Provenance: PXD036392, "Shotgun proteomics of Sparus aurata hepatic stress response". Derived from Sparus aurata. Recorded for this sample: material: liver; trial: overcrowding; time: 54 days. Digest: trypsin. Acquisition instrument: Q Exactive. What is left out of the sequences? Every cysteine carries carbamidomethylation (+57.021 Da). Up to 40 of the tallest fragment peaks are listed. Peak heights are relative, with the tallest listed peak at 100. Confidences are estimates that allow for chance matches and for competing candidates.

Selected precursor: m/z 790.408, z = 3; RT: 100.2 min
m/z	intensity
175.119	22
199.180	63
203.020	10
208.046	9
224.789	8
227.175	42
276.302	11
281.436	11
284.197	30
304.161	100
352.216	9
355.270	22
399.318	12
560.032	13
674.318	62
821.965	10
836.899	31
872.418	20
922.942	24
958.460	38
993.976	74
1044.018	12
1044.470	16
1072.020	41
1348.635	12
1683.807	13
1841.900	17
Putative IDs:
- LLGVAATAPLDAPNRDEVFDER, probable
Modified residues: none; Molecular formula: C103H165N29O35; Theoretical neutral mass: 2368.2023 Da; Backbone bonds with an ion: 10 of 21; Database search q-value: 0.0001; Observed mass: 2368.202 Da
Peak identities:
- 175.119: y1
- 199.180: a2
- 227.175: b2
- 284.197: b3
- 304.161: y2
- 674.318: y11^2
- 836.899: y14^2
- 872.418: y15^2
- 922.942: y16^2
- 958.460: y17^2
- 993.976: y18^2
- 1072.020: y20^2